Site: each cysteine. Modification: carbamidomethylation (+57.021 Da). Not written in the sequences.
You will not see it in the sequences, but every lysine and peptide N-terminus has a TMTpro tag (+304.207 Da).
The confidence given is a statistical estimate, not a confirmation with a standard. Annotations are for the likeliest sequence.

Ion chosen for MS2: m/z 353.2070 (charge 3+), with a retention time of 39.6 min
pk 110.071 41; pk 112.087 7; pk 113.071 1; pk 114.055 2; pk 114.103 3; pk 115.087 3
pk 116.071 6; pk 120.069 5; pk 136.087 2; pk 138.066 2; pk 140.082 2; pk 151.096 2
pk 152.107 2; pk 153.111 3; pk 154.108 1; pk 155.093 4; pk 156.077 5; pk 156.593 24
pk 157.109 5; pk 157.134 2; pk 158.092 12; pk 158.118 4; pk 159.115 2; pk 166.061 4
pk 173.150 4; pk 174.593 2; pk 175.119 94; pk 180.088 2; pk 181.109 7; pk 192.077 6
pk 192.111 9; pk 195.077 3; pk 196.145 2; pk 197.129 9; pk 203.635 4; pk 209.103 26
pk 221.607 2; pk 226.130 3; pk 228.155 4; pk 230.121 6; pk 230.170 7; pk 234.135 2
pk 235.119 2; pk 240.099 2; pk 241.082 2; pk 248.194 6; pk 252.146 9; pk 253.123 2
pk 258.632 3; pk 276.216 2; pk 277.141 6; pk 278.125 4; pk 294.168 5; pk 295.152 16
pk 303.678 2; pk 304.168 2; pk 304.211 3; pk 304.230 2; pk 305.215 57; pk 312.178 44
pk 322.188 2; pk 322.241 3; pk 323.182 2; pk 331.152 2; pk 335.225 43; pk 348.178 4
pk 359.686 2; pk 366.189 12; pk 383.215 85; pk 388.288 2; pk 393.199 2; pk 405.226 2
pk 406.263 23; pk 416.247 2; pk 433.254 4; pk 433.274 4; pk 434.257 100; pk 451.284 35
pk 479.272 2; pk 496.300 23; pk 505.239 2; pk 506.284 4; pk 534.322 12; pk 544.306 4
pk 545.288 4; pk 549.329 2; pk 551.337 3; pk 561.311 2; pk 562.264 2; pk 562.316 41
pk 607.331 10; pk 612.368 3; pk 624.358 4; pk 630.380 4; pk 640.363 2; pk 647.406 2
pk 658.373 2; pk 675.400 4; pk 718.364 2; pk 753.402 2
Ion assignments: 110.071 [immonium H]; 112.087 [immonium R-NH3]; 156.593 [y2++]; 157.109 [y1-H2O]; 158.092 [y1-NH3]; 175.119 [y1]; 181.109 [internal AH-CO]; 192.111 [y3++]; 209.103 [internal AH]; 294.168 [y2-H2O]; 295.152 [y2-NH3]; 304.168 [y6-NH3++]; 305.215 [intact tag]; 312.178 [y2]; 366.189 [y3-NH3]; 383.215 [y3]; 406.263 [a1]; 434.257 [b1]; 607.331 [y6-NH3]; 624.358 [y6]; 647.406 [a4]; 675.400 [b4]
Suggested sequence: ELAGAHR
ID confidence: 65%

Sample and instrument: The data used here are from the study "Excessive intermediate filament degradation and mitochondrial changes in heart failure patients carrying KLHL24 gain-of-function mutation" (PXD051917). The specimen is from Homo sapiens. Digested with trypsin. Recorded with HCD fragmentation (instrument: Orbitrap Exploris 480).